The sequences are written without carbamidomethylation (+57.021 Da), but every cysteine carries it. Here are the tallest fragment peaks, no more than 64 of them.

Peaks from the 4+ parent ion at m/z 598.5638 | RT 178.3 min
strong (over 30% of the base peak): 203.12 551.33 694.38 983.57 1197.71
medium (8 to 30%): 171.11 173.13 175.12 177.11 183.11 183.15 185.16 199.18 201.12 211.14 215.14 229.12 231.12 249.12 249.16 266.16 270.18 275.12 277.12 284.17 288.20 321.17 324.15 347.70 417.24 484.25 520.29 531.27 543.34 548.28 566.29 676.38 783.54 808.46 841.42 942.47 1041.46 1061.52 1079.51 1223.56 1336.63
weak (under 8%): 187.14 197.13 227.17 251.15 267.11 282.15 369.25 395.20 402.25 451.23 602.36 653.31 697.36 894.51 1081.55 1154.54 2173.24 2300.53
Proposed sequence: MVLGDGDIIHAFDLSIPLAEHK
Estimated confidence: 60%
Labelled peaks: {"y6": 694.38, "a2": 203.12, "b2": 231.12, "y2": 284.17, "y4": 484.25, "int. PLAEH": 548.28, "y6-H2O": 676.38, "y6^2": 347.70, "y2-H2O": 266.16, "int. VLG": 270.18, "int. LAEH": 451.23, "y8": 894.51, "y3-H2O": 395.20}

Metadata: organism=Schistosoma mansoni. Sample conditions: material: male posterior third (back end); time: adult, 45 days after mouse infection; sex: male. Proteins were cut into peptides with trypsin.